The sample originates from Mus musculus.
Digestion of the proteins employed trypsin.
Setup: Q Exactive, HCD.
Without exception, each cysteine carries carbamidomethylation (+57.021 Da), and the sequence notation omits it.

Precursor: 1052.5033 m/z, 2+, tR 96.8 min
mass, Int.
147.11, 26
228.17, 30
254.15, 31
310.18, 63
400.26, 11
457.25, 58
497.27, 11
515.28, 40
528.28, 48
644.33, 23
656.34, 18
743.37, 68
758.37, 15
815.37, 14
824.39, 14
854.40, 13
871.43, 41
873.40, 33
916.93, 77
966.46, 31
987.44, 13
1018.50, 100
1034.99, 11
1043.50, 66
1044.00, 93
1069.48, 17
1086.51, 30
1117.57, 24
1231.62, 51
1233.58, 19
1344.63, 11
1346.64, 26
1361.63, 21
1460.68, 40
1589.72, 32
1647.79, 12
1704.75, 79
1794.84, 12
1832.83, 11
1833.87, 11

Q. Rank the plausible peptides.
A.
1. ATVKDENDNVFQSQAFYK, probability 99%

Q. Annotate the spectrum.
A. y1 = 147.11 | int VK = 228.17 | b3-H2O = 254.15 | y2 = 310.18 | b4 = 400.26 | y3 = 457.25 | b5-H2O = 497.27 | b5 = 515.28 | y4 = 528.28 | b6 = 644.33 | y5 = 656.34 | y6 = 743.37 | b7 = 758.37 | b15^2 = 824.39 | y7-NH3 = 854.40 | y7 = 871.43 | b8 = 873.40 | y15^2 = 916.93 | y16^2 = 966.46 | b9 = 987.44 | y8 = 1018.50 | prec-H2O^2 = 1043.50 | prec-NH3^2 = 1044.00 | b10-NH3 = 1069.48 | b10 = 1086.51 | y9 = 1117.57 | y10 = 1231.62 | b11 = 1233.58 | y11 = 1346.64 | b12 = 1361.63 | y12 = 1460.68 | y13 = 1589.72 | y14 = 1704.75 | b16 = 1794.84

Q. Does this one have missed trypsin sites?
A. 1: after K4.